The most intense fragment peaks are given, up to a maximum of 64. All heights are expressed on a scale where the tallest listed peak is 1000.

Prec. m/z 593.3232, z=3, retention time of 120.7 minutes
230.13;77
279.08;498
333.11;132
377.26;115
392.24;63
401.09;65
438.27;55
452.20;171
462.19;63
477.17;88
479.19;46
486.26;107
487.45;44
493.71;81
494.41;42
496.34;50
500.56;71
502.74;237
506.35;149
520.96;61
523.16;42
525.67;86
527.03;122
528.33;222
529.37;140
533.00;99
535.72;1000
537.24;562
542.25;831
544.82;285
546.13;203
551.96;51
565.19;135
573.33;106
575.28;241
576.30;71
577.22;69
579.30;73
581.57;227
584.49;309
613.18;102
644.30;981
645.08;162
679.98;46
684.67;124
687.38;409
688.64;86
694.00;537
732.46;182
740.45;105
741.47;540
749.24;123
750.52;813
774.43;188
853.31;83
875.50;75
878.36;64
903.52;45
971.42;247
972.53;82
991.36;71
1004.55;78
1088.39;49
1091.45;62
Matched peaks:
- y2, 279.08
- y3, 392.24
- y6, 687.38
- y7, 774.43
- y8, 875.50
- b3, 528.33
- b5, 740.45
- b6, 903.52
- b7, 1004.55
- b7 2+, 502.74
- b8, 1091.45
- b8 2+, 546.13
- b10 2+, 644.30
- b11 2+, 694.00
- b12 2+, 750.52
- b7-H2O 2+, 493.71
- b8-H2O 2+, 537.24
- b12-H2O 2+, 741.47
Putative peptide: [+229.1629]-GQLPDYTSPVVLPY [0.90]
Modified residues: a TMT 6/10/11-plex tag on the N-terminus
Elemental formula: C81[13C]4H129N16[15N]O24
Calculated mass: 1776.9501 Da
Mass error: -1.3 ppm
Matched intensity: 46%
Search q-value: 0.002
Protein: Developmentally-regulated GTP-binding protein 1 (DRG1, Q9Y295)
Species: Homo sapiens
Measured neutral mass: 1776.948 Da
Residues the ladder does not order: G1-L3, P4-D5, P9-V10, P13-Y14

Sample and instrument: Sample species: Homo sapiens. The digesting enzyme was trypsin. Spectra were recorded on Orbitrap Fusion Lumos using CID fragmentation. The fragment scans are low resolution (about ±0.5 m/z).